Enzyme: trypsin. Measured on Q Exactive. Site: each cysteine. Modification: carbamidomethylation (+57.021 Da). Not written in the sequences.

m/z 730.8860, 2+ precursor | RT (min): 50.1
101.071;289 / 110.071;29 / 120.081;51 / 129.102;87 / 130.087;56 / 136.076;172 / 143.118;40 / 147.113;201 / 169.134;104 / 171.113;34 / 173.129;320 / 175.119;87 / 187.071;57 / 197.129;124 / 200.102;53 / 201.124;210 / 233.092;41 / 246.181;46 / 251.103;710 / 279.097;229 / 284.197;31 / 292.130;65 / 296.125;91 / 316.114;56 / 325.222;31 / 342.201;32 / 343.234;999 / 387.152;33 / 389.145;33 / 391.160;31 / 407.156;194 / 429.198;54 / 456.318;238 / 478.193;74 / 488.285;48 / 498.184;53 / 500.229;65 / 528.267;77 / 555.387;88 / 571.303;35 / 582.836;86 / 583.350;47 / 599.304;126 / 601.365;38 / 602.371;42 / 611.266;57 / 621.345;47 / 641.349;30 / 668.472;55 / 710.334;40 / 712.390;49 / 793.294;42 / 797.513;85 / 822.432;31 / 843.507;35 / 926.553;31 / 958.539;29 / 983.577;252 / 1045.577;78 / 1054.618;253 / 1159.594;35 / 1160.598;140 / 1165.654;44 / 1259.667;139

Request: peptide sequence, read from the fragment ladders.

The neutral mass calculated from the precursor m/z 730.8860 and charge 2+ is 1459.757 Da.

The y-ion series, read from the C-terminus, with a start of 19.018 (water plus a proton):
y1 147.113: +128.095 = K
y2 246.181: +99.068 = V
y3 343.234: +97.053 = P
y4 456.318: +113.084 = L/I
y5 555.387: +99.069 = V
y6 668.472: +113.085 = L/I
y7 797.513: +129.041 = E
y8 926.553: +129.040 = E
y9 983.577: +57.024 = G
y10 1054.618: +71.041 = A
Taking the last y ion from MH+ leaves 406.15 = an open gap

The b-ion series, read from the N-terminus, with a start of 1.007 (one proton):
b2 279.097: +278.090 = maybe D + Y, or F + M, or M + M(+15.99); order not shown
b3 407.156: +128.059 = Q
b4 478.193: +71.037 = A
b ion 793.294: +315.101 = an open gap

What the steps support is [278.090 Da]QAGEELVLPVK; they leave the rest open. Read L as L or I.

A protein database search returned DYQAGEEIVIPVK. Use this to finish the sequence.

- DY: calculated 278.090, observed 278.090
The whole peptide comes to 1459.756 Da, against 1459.757 measured.

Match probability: 0.99
Annotation:
ion	m/z
y3	343.234
a2	251.103
imm Q	101.071
y10	1054.618
y9	983.577
y4	456.318
b2	279.097
y1	147.113
b3	407.156
imm Y	136.076
internal PV	197.129
internal PV-28	169.134
y5	555.387
y1-18	129.102
y11-18^2	582.836
y7	797.513
b4	478.193
internal YQ	292.130
internal GE	187.071
internal GEE	316.114
y1-17	130.087
y6	668.472
internal GEEI	429.198
internal QA	200.102
y2	246.181
y11-17	1165.654
b7	793.294
b3-18	389.145
internal AGEE	387.152
internal EIV	342.201
y8	926.553
y3-18	325.222